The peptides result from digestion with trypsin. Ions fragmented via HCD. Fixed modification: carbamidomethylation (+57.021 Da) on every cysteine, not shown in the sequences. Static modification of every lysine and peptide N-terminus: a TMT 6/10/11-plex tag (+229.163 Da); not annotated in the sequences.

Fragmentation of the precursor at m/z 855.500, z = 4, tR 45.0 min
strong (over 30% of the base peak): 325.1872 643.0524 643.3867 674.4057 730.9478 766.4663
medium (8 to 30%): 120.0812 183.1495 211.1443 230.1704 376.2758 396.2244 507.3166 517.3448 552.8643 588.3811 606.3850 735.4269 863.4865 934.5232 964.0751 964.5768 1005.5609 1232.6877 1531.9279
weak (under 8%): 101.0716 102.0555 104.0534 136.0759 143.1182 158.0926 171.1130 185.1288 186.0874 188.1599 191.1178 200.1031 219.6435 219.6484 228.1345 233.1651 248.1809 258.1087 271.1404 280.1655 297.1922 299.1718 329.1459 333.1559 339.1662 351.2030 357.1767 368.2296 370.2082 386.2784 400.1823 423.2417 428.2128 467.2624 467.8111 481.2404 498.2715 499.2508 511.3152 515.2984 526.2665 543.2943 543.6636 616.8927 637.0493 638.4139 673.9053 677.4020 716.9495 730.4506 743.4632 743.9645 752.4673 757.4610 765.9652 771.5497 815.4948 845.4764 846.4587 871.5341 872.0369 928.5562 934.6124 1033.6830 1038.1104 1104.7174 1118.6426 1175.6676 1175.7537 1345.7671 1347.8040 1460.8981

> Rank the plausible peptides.
KLAYVAAGDLAPINAFIGGLAAQEVMK [99%]

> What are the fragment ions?
376.2758: y1 +K
507.3166: y2 +M
606.3850: y3 +V
735.4269: y4 +E
863.4865: y5 +Q
934.5232: y6 +A
1005.5609: y7 +A
1118.6426: y8 +L
1175.6676: y9 +G
1232.6877: y10 +G
1345.7671: y11 +I
771.5497: b3 +KLA
386.2784: b3^2
934.6124: b4 +Y
467.8111: b4^2
1033.6830: b5 +V
517.3448: b5^2
1104.7174: b6 +A
552.8643: b6^2
1175.7537: b7 +A
588.3811: b7^2
616.8927: b8^2 +G
1347.8040: b9 +D
674.4057: b9^2
1460.8981: b10 +L
730.9478: b10^2
1531.9279: b11 +A
766.4663: b11^2
871.5341: b13^2 +PI
928.5562: b14^2 +N
964.0751: b15^2 +A
845.4764: y5-H2O
846.4587: y5-NH3
423.2417: y5-H2O^2
757.4610: b11-H2O^2
143.1182: internal VA-CO
158.0926: internal NA-CO
171.1130: internal VA
183.1495: internal PI-CO
185.1288: internal LA
186.0874: internal NA
200.1031: internal AQ
211.1443: internal PI
228.1345: internal IN
258.1087: internal QE
271.1404: internal AAQ
299.1718: internal INA
325.1872: internal PIN
329.1459: internal AQE
333.1559: internal NAF
339.1662: internal QEV-H2O
357.1767: internal QEV
396.2244: internal APIN
400.1823: internal AAQE
428.2128: internal AQEV
543.2943: internal PINAF
101.0716: imm(Q)
102.0555: imm(E)
104.0534: imm(M)
120.0812: imm(F)
136.0759: imm(Y)
230.1704: tag ion
872.0369: b13^2 iso1
964.5768: b15^2 iso1

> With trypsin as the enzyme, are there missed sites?
1, located after K1.

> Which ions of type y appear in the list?
y1, y2, y3, y4, y5, y6, y7, y8, y9, y10 and y11.